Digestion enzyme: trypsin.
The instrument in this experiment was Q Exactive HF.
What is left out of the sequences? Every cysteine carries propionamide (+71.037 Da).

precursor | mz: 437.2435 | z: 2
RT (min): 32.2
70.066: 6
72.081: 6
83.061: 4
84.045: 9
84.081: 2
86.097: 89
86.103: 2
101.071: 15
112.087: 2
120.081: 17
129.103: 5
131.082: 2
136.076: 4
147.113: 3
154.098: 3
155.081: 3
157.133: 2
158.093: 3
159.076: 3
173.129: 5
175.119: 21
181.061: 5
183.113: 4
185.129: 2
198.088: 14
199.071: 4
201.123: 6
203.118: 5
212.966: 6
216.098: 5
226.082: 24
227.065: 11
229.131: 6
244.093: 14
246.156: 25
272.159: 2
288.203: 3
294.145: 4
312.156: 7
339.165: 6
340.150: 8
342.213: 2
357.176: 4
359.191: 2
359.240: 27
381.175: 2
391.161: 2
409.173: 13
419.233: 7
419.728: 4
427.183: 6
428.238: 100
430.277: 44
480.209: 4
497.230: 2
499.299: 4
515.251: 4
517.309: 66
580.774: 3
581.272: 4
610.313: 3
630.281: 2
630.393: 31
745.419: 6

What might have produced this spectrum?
{"QDLSAIAR": 0.99}

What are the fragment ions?
m/z 175.119: y1
m/z 246.156: y2
m/z 359.240: y3
m/z 430.277: y4
m/z 517.309: y5
m/z 630.393: y6
m/z 745.419: y7
m/z 244.093: b2
m/z 357.176: b3
m/z 515.251: b5
m/z 158.093: y1-NH3
m/z 229.131: y2-NH3
m/z 342.213: y3-NH3
m/z 499.299: y5-H2O
m/z 226.082: b2-H2O
m/z 227.065: b2-NH3
m/z 339.165: b3-H2O
m/z 340.150: b3-NH3
m/z 427.183: b4-NH3
m/z 610.313: b6-H2O
m/z 101.071: a1
m/z 216.098: a2
m/z 428.238: precursor-H2O++
m/z 131.082: int SA-CO
m/z 157.133: int AI-CO
m/z 159.076: int SA
m/z 173.129: int LS-CO
m/z 183.113: int LS-H2O
m/z 185.129: int AI
m/z 201.123: int LS
m/z 272.159: int LSA
m/z 84.045: imm(Q-NH3)
m/z 86.097: imm(L/I)
m/z 112.087: imm(R-NH3)

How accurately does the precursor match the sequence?
Calculation gives m/z 437.2431, hence an error of +1.0 ppm.

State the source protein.
COP9 signalosome subunit 7A (COPS7A, A0AAA9SGI8), residues 165 to 172.

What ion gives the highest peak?
m/z 428.238, ion precursor-H2O++, the whole peptide after loss of water.

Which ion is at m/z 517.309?
m/z 517.309 corresponds to y5, i.e. the last 5 residues (SAIAR), charge 1+.